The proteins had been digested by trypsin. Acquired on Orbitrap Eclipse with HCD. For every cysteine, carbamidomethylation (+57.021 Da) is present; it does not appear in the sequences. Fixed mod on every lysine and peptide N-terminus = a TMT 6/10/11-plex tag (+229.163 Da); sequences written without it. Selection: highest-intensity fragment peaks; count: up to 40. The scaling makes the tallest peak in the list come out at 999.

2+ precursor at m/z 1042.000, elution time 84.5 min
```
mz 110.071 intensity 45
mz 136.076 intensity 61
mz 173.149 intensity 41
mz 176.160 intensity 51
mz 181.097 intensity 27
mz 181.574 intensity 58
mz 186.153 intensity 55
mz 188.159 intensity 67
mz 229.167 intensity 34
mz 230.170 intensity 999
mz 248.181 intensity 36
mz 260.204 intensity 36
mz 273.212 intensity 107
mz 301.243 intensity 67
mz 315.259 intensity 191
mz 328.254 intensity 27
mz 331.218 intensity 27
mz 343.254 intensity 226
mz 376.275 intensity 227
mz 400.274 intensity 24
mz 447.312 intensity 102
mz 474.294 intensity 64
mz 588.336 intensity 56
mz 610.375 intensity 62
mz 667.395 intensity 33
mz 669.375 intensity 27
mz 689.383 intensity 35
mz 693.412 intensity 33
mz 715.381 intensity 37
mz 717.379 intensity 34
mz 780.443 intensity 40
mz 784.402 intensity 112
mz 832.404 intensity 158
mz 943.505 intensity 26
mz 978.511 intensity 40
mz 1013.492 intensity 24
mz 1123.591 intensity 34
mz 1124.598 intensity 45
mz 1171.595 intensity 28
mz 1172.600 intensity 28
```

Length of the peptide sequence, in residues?
It has 13 residues.

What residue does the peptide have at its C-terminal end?
The residue is lysine (K).

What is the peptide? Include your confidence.
LMNEDPM(ox)YSM(ox)YAK
Match probability: 0.99

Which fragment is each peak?
376.275 -> y1 +K, 447.312 -> y2 +A, 610.375 -> y3 +Y, 343.254 -> b1 +L, 474.294 -> b2 +M, 588.336 -> b3 +N, 717.379 -> b4 +E, 832.404 -> b5 +D, 693.412 -> y4-CH4SO, 780.443 -> y5-CH4SO, 943.505 -> y6-CH4SO, 315.259 -> a1, 689.383 -> a4, 136.076 -> imm(Y), 230.170 -> intact tag

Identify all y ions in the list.
y1, y2 and y3.

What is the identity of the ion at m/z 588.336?
m/z 588.336 is assigned as b3, that is, the first 3 residues (LMN), charge 1+.

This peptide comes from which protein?
Signal transducing adapter molecule 1 (Stam, P70297), residues 374 to 386.

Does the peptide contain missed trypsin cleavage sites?
Zero missed sites.